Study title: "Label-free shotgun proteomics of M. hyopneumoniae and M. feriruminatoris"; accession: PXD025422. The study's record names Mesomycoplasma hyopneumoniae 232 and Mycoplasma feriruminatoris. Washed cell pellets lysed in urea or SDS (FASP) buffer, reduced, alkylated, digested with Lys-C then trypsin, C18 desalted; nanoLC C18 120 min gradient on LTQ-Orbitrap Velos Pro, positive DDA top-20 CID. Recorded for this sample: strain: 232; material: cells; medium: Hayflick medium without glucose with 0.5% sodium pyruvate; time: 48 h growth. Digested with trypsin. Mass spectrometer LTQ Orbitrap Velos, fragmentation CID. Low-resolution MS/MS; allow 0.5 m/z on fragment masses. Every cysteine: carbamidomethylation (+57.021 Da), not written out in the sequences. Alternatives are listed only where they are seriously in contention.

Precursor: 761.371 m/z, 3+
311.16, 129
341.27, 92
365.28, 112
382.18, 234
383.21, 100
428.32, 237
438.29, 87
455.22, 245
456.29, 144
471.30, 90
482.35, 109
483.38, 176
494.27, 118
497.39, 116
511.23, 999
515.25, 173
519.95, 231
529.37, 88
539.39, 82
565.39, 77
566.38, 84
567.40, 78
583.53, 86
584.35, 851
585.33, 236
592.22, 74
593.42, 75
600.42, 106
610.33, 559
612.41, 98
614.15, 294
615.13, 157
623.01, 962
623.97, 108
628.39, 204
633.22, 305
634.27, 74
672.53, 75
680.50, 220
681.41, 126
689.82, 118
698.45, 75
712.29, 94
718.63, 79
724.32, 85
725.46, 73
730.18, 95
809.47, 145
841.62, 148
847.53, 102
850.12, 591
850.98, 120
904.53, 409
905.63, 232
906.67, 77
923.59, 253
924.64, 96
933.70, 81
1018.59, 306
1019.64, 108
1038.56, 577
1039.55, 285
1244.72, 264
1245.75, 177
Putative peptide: IRGEQPQNDPENGVDSQLSAK
ID confidence: 0.99
Molecular formula: C93H152N30O37
Calculated mass: 2281.0935 Da
Intensity explained: 55%
Bond coverage: 8 of 20
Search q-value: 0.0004
Species: Mesomycoplasma hyopneumoniae
Measured neutral mass: 2281.091 Da
Specificity: one end was not made by the enzyme
Order taken from the database: I1-Q5, P10-E11, V14-K21
Annotated peaks: [(341.27, "b6++"), (428.32, "a4"), (438.29, "b4-H2O"), (519.95, "b9++"), (529.37, "y5-NH3"), (565.39, "y11-H2O++"), (566.38, "b5-H2O"), (584.35, "b5"), (585.33, "b5 13C"), (623.01, "y12++"), (633.22, "b11++ or y6"), (680.50, "y13++"), (689.82, "b12++"), (718.63, "b13++"), (809.47, "b7"), (847.53, "y8"), (850.12, "y16++"), (904.53, "y9"), (905.63, "y9 13C"), (923.59, "b8"), (924.64, "b8 13C"), (1018.59, "y10"), (1019.64, "y10 13C"), (1038.56, "b9"), (1039.55, "b9 13C"), (1244.72, "y12"), (1245.75, "y12 13C")]